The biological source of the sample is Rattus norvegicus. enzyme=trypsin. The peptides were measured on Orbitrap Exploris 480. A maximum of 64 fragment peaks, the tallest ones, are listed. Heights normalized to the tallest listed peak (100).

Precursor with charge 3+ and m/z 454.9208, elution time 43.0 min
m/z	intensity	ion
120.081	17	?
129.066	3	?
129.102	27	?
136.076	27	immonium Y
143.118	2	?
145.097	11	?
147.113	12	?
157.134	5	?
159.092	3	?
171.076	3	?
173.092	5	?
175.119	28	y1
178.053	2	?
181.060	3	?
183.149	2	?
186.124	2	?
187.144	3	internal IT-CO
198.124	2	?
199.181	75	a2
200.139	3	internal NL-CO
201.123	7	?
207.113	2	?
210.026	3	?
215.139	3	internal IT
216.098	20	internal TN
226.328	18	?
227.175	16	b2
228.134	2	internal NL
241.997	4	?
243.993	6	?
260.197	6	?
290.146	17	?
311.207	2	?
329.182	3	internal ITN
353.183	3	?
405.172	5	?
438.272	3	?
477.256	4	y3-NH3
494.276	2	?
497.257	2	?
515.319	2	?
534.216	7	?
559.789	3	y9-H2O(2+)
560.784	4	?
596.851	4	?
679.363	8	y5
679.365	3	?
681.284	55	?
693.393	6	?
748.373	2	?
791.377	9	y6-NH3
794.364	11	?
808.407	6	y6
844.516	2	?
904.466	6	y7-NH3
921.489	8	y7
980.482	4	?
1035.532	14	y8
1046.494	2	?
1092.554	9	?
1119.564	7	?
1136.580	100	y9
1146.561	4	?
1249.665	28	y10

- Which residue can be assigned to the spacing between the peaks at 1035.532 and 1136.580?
  Delta = 101.048; match: threonine (T) (residue mass 101.048).

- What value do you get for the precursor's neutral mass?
  Applying (m/z − 1.00728) × 3 yields 1361.741 Da.

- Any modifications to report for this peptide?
  No reportable modification.

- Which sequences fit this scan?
    IITNLENAYRR, probability 99%
Probable co-eluting peptide: IIFEDDR (2+, m/z 454.23): y2 at 290.146 | y3 at 405.172 | y4 at 534.216 | y5 at 681.284 | y6 at 794.364